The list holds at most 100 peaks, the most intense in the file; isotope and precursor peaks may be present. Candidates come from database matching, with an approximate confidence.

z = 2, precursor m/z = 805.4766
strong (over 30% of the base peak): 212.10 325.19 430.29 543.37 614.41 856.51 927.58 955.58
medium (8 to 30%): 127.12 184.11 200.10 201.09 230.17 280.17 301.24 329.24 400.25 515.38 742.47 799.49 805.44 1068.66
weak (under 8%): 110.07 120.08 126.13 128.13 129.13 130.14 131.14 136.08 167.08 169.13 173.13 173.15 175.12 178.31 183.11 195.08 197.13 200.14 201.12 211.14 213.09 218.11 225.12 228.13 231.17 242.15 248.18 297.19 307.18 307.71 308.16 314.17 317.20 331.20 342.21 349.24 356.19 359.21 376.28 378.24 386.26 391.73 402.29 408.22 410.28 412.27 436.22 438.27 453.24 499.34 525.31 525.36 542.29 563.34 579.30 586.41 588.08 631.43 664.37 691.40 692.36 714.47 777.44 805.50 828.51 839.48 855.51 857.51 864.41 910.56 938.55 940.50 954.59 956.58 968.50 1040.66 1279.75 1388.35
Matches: {"[TMT6plex]-VTIAQGGVLPNIQA": "99%"}
Modifications: a TMT 6/10/11-plex tag on the N-terminus | Precursor error: -1.0 ppm | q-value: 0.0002 | Measured neutral mass: 1608.939 Da | Stretches of unproven order: P10-N11, Q13-A14
Explained peaks: 126.13 tag reporter | 127.12 tag reporter | 128.13 tag reporter | 129.13 tag reporter | 130.14 tag reporter | 131.14 tag reporter | 184.11 internal PN-28 | 200.10 y2-18 | 200.14 internal NI-28 | 201.09 y2-17 | 211.14 internal LP | 212.10 internal PN | 218.11 y2 | 228.13 internal NI | 230.17 cleaved tag | 231.17 cleaved tag+i | 242.15 internal IQ | 301.24 a1 | 314.17 y3-17 | 325.19 internal LPN | 329.24 b1 | 331.20 y3 | 356.19 internal NIQ | 402.29 a2 | 412.27 b2-18 | 430.29 b2 | 438.27 internal LPNI | 453.24 internal PNIQ | 515.38 a3 | 525.36 b3-18 | 542.29 y5 | 543.37 b3 | 586.41 a4 | 614.41 b4 | 714.47 a5 | 742.47 b5 | 799.49 b6 | 828.51 a7 | 839.48 b7-17 | 856.51 b7 | 857.51 b7+i | 927.58 a8 | 938.55 b8-17 | 955.58 b8 | 956.58 b8+i | 1040.66 a9 | 1068.66 b9 | 1279.75 b11

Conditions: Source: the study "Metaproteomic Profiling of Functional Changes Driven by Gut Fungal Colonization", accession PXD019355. Species of origin: Mus musculus. Sample conditions: material: jejunal tissue. The digestion used trypsin. The peptide ions were fragmented by HCD; the mass spectrometer was Orbitrap Fusion Lumos.